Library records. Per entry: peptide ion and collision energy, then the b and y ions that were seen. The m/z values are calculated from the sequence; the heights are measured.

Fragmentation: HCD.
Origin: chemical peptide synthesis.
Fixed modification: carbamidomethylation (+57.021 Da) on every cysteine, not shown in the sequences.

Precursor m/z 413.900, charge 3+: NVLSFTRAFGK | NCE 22
147.113/10 (y1)
204.134/10 (y2)
214.119/110 (b2)
327.203/10 (b3)
340.198/30 (y6^2)
413.732/100 (y7^2)
414.235/60 (b4)
457.248/270 (y8^2)
513.790/999 (y9^2)
563.324/50 (y10^2)
679.389/20 (y6)
826.457/20 (y7)
913.489/20 (y8)

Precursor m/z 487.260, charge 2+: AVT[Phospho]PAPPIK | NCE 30
147.113/250 (y1)
171.113/260 (b2)
260.197/30 (y2)
311.700/230 (y6^2)
352.127/340 (b3)
357.250/80 (y3)
451.741/40 (y8^2)
454.302/989 (y4)
520.217/30 (b5)
525.340/190 (y5)
622.392/999 (y6)
803.406/130 (y7)

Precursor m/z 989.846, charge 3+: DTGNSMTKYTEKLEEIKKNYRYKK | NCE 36
147.113/200 (y1)
217.082/599 (b2)
274.103/75 (b3)
275.208/150 (y2)
388.146/275 (b4)
438.271/125 (y3)
475.178/475 (b5)
500.290/150 (y7^2)
564.338/175 (y8^2)
594.372/150 (y4)
606.219/100 (b6)
620.880/200 (y9^2)
685.401/150 (y10^2)
735.351/100 (b13^2)
749.922/100 (y11^2)
757.436/275 (y5)
799.872/100 (b14^2)
806.464/250 (y12^2)
864.393/150 (b15^2)
870.512/200 (y13^2)
871.478/999 (y6)
985.557/350 (y15^2)
998.425/75 (b9)
999.573/999 (y7)
1067.089/425 (y16^2)
1127.668/549 (y8)
1131.136/200 (y17^2)
1181.660/300 (y18^2)
1228.515/75 (b11)
1240.752/150 (y9)
1369.795/125 (y10)
1498.838/100 (y11)

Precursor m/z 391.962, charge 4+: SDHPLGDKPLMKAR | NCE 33
175.119/300 (y1)
187.629/10 (y3^2)
203.066/60 (b2)
246.156/360 (y2)
284.140/20 (b8^3)
304.145/10 (b6^2)
309.691/20 (y5^2)
339.195/10 (y9^3)
340.125/300 (b3)
358.218/430 (y6^2)
374.251/460 (y3)
409.241/110 (y11^3)
422.265/170 (y7^2)
437.178/30 (b4)
454.927/50 (y12^3)
474.233/30 (b9^2)
479.779/30 (y8^2)
493.270/70 (y13^3)
505.292/559 (y4)
508.289/310 (y9^2)
530.775/30 (b10^2)
550.262/30 (b5)
564.832/280 (y10^2)
607.283/30 (b6)
613.358/420 (y11^2)
618.376/320 (y5)
715.428/999 (y6)
722.310/60 (b7)
843.523/100 (y7)
850.405/30 (b8)
958.550/10 (y8)
1015.572/110 (y9)
1128.656/20 (y10)

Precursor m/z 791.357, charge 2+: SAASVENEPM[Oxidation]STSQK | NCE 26
147.113/50 (y1)
159.076/150 (b2)
230.114/150 (b3)
275.171/40 (y2)
317.146/170 (b4)
362.203/180 (y3)
416.214/100 (b5)
463.251/80 (y4)
545.257/70 (b6)
550.283/120 (y5)
583.753/40 (y10^2)
633.288/60 (y11^2)
659.299/40 (b7)
676.804/90 (y12^2)
697.319/10 (y6)
712.322/140 (y13^2)
788.342/210 (b8)
794.371/999 (y7)
923.414/210 (y8)
1032.430/20 (b10)
1037.457/480 (y9)
1166.499/689 (y10)
1220.510/30 (b12)
1265.568/170 (y11)
1352.600/110 (y12)

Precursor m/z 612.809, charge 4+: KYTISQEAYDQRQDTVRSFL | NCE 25
132.102/60 (y1)
292.166/30 (b2)
297.168/10 (b5^2)
361.198/20 (b6^2)
393.213/40 (b3)
425.719/150 (b7^2)
461.237/30 (b8^2)
506.297/210 (b4)
509.923/80 (y12^3)
522.303/10 (y4)
533.602/30 (y13^3)
561.307/40 (y9^2)
593.329/100 (b5)
609.955/10 (b15^3)
619.303/20 (y15^3)
621.372/30 (y5)
625.336/280 (y10^2)
642.978/30 (b16^3)
648.313/20 (y16^3)
682.849/430 (y11^2)
721.388/160 (b6)
764.381/999 (y12^2)
773.045/40 (b19^3)
774.045/10 (y19^3)
799.900/619 (y13^2)
837.446/20 (y7)
850.430/200 (b7)
864.421/350 (y14^2)
921.468/100 (b8)
928.450/20 (y15^2)

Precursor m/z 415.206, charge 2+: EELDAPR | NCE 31
175.119/150 (y1)
259.092/110 (b2)
272.172/350 (y2)
286.164/40 (y5^2)
343.209/899 (y3)
458.236/999 (y4)
571.320/599 (y5)
700.362/60 (y6)

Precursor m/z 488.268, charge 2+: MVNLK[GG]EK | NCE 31
147.113/100 (y1)
231.116/230 (b2)
276.155/60 (y2)
345.159/110 (b3)
518.293/310 (y3)
631.377/220 (y4)
700.381/30 (b5)
745.420/999 (y5)
844.489/280 (y6)

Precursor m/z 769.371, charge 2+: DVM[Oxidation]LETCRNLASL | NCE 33
132.102/200 (y1)
215.103/380 (b2)
219.134/569 (y2)
290.171/70 (y3)
362.138/999 (b3)
475.222/130 (b4)
511.226/50 (b8^2)
568.247/140 (b9^2)
604.265/80 (b5)
624.789/130 (b10^2)
660.308/30 (b11^2)
673.399/70 (y6)
705.312/20 (b6)
833.430/160 (y7)
934.477/410 (y8)
1021.444/30 (b8)
1063.520/400 (y9)
1135.487/170 (b9)
1176.604/320 (y10)
1248.571/60 (b10)
1319.608/90 (b11)
1323.640/20 (y11)

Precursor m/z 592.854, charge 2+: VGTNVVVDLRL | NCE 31
157.097/60 (b2)
258.145/60 (b3)
288.203/50 (y2)
372.188/180 (b4)
401.287/380 (y3)
471.256/200 (b5)
514.809/10 (y9^2)
516.314/170 (y4)
527.306/20 (b10^2)
570.325/60 (b6)
615.382/450 (y5)
714.451/999 (y6)
813.519/230 (y7)
927.562/140 (y8)
1028.610/40 (y9)
1085.631/90 (y10)

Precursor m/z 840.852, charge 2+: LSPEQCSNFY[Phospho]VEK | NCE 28
147.113/30 (y1)
201.123/10 (b2)
276.155/40 (y2)
375.224/30 (y3)
618.253/40 (y4)
627.747/40 (y9^2)
740.794/999 (y11^2)
765.322/30 (y5)
784.310/140 (y12^2)
879.365/30 (y6)
966.397/90 (y7)
1126.427/80 (y8)
1254.486/30 (y9)
1383.529/20 (y10)
1480.581/50 (y11)